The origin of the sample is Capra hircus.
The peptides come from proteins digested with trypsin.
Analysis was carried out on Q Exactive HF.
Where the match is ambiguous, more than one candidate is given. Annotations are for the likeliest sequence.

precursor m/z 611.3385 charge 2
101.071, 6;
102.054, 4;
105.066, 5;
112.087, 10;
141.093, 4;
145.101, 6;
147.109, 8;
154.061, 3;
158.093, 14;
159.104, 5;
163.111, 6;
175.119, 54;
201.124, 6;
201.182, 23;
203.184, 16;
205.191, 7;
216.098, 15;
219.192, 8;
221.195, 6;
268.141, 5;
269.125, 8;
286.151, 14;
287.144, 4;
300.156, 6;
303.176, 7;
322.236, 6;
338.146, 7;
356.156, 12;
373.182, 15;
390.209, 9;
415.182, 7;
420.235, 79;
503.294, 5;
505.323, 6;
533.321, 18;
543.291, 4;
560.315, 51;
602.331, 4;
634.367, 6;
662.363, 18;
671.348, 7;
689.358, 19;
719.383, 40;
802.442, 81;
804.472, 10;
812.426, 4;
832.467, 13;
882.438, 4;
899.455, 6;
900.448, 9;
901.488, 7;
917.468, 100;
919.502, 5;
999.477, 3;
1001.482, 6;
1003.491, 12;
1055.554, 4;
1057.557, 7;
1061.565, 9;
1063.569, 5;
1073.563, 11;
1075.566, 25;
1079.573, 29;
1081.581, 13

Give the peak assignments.
101.071: imm Q, 102.054: imm E, 112.087: imm R-NH3, 158.093: y1-NH3, 175.119: y1, 201.124: internal-LS, 216.098: internal-SQ, 286.151: y2-NH3, 300.156: internal-LEG, 303.176: y2, 373.182: y3-NH3, 390.209: y3, 420.235: b1, 503.294: y4, 505.323: a2, 533.321: b2, 543.291: y5-NH3, 560.315: y5, 602.331: prec-H2O++, 634.367: a3, 662.363: b3, 671.348: y6-H2O, 689.358: y6, 719.383: b4, 802.442: y7, 804.472: a5, 832.467: b5, 901.488: b6-H2O, 919.502: b6

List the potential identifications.
[iTRAQ8plex]-DLEGLSQR (high, 99%)

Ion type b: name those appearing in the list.
b1, b2, b3, b4, b5 and b6.

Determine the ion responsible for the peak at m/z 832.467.
Identity of m/z 832.467: b5 - the first 5 residues (DLEGL), charge 1+.

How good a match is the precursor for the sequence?
The deviation from the calculated m/z of 611.3407 is -3.5 ppm.

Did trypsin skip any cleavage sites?
Count: 0.